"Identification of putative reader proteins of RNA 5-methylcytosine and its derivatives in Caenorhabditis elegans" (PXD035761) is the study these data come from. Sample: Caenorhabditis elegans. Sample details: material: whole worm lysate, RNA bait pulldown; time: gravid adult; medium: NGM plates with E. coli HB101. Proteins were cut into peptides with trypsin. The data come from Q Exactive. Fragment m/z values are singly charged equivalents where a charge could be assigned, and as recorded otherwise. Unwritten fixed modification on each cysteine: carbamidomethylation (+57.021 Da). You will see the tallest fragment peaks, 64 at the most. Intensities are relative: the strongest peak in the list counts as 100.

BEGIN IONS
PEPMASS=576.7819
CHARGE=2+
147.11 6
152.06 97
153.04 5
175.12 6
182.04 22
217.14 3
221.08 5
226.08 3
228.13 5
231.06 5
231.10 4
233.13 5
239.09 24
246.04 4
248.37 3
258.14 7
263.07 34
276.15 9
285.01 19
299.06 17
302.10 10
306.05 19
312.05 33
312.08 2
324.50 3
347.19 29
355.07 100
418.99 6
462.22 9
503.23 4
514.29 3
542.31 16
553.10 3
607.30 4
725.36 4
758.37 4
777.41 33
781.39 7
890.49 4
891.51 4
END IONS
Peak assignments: [(147.11, "y1 +K"), (607.30, "y7"), (777.41, "y9 +GI"), (890.49, "y10 +I"), (263.07, "b2 +DM[+15.9949]")]
Sequences that fit:
1. DM[+15.9949]IGIASTGSGK: 0.90
Modified residues: oxidation on M2
Chemical formula: C46H81N13O19S
Monoisotopic mass: 1151.5492 Da
Precursor mass error: +0.0 ppm
Share of listed intensity explained: 14%
Cleavages seen: 4 of 11
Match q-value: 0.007
Taxon: Caenorhabditis elegans
Order not shown by the fragments: D1-M2, G4-I5, A6-G11